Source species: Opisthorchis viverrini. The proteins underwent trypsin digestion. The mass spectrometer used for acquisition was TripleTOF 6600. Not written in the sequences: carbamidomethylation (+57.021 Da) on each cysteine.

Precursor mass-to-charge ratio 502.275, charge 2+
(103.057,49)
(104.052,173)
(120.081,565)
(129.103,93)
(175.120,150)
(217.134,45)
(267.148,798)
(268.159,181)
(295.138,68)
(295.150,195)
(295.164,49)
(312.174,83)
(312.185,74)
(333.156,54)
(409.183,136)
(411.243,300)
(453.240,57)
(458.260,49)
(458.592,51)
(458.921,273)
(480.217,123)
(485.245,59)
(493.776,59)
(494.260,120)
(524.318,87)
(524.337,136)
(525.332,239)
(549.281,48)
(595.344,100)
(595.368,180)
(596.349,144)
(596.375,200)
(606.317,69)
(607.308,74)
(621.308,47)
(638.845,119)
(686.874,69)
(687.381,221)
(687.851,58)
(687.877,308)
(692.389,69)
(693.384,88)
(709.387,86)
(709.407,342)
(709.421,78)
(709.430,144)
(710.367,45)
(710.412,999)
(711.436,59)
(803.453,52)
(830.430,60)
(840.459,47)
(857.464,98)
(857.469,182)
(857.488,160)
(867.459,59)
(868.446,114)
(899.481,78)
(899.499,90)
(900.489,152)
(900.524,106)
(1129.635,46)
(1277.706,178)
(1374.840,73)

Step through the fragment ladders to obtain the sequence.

Precursor at m/z 502.275 and 2+, hence neutral mass 1002.535 Da.

y-ion ladder, read starting at the C-terminus, from H2O plus a proton (19.018):
y1 175.120: +156.102 = R
y2 312.174: +137.054 = H
y3 411.243: +99.069 = V
y4 524.337: +113.094 = L/I
y5 595.368: +71.031 = A
y6 709.407: +114.039 = N
Whole peptide (MH+) minus the last y ion: 294.14 = perhaps F + F

b ions in order from the N-terminus, measured from a proton (1.007):
b2 295.150: +294.143 = perhaps F + F
b3 409.183: +114.033 = N
b4 480.217: +71.034 = A
b6 692.389: +212.172 = tentatively L/I + V, order unknown
MH+ - H2O - last b ion: 293.14 = tentatively H + R, order unknown

Putting the steps together: {294.143}NALVHR. This is not a full sequence. I and L are not distinguished.

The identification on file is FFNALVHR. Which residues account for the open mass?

FF accounts for the 294.143 gap (calc. 294.137).
The peptide's calculated mass is 1002.540 Da.

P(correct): 99%
Annotation: imm F (120.081), y1+ (175.120), a2+ (267.148), b2+ (295.150), y2+ (312.174), internal FNA (333.156), b3+ (409.183), y3+ (411.243), b4+ (480.217), precursor-NH3++ (493.776), y4+ (524.337), y5+ (595.368), b6+ (692.389), y6+ (709.407)